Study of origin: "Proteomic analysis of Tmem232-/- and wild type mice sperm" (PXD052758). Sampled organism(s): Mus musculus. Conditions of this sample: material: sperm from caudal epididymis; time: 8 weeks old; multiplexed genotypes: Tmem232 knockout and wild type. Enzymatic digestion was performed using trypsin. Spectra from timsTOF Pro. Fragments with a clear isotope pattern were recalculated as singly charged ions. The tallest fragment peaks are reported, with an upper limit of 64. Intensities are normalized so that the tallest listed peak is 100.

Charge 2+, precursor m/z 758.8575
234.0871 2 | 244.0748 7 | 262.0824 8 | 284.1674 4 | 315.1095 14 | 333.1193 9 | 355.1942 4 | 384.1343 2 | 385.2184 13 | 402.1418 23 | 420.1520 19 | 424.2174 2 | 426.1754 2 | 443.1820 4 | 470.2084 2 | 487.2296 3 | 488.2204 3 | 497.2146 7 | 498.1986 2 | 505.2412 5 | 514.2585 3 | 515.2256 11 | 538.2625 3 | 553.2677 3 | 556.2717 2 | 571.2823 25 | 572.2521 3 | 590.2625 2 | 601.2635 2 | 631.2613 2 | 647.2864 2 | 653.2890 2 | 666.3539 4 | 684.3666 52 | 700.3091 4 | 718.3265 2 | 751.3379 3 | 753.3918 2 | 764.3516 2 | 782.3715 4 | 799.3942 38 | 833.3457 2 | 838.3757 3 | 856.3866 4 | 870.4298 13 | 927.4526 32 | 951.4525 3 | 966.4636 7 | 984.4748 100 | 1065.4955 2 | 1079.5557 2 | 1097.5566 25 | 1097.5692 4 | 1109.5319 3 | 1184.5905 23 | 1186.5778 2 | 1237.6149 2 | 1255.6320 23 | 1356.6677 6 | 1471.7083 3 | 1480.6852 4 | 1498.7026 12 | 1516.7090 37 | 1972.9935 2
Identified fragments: 234.0871 -> a2, 244.0748 -> b2-H2O, 262.0824 -> b2, 284.1674 -> y2, 315.1095 -> b3-H2O, 333.1193 -> b3, 385.2184 -> y3, 402.1418 -> b4-H2O, 420.1520 -> b4, 514.2585 -> y4, 515.2256 -> b5-H2O, 553.2677 -> y5-H2O, 571.2823 -> y5, 572.2521 -> b6-H2O, 590.2625 -> b6, 647.2864 -> b7, 666.3539 -> y6-H2O, 684.3666 -> y6, 700.3091 -> b8-H2O, 718.3265 -> b8, 782.3715 -> y7-NH3, 799.3942 -> y7, 833.3457 -> b9, 870.4298 -> y8, 927.4526 -> y9, 966.4636 -> y10-H2O, 984.4748 -> y10, 1079.5557 -> y11-H2O, 1097.5566 -> y11, 1184.5905 -> y12, 1237.6149 -> y13-H2O, 1255.6320 -> y13, 1356.6677 -> y14, 1516.7090 -> parent
Hits:
#1 C[Carbamidomethyl]TASLGGAN[Deamidated]LGETHK | near certain
Molecular formula: C61H101N19O24S | Monoisotopic mass: 1515.6988 Da | Precursor mass error: +1.1 ppm | Share of listed intensity explained: 85% | Backbone bonds with an ion: 13 of 14 | Species: Mus musculus | Residues whose order the peaks leave open: H14-K15